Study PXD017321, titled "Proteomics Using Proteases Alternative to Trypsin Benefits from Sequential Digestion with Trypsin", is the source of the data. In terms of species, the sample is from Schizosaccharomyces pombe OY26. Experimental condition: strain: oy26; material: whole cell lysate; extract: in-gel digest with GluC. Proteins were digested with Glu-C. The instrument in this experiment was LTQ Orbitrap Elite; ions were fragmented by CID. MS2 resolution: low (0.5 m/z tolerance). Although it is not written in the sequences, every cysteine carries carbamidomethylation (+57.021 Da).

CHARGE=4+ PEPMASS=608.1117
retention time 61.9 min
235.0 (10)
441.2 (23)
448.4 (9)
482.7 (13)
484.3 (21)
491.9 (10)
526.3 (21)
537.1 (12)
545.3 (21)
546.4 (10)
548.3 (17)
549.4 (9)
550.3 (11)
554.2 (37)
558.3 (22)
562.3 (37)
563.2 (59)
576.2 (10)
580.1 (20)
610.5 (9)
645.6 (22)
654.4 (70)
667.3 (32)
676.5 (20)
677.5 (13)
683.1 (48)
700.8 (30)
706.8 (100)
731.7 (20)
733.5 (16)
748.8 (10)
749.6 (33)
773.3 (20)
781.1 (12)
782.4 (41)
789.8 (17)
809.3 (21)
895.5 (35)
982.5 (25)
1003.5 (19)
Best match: LAKALTSKGVKLLGSGGTAKMIRE (90%)
Modified residues: none
Precursor error: -0.9 ppm
Explained intensity: 36%
Bonds covered: 9 of 23
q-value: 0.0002
Organism: Schizosaccharomyces pombe
Residues the ladder does not order: L1-A2, L5-K8, G9-K11, G14-A19, M21-E24
Ion assignments: 706.8 (y21+++); 683.1 (y20+++); 782.4 (b17-H2O++); 554.2 (y11++); 749.6 (y22+++); 667.3 (y13++); 809.3 (y16++); 676.5 (y5+); 548.3 (y4+); 610.5 (y12++)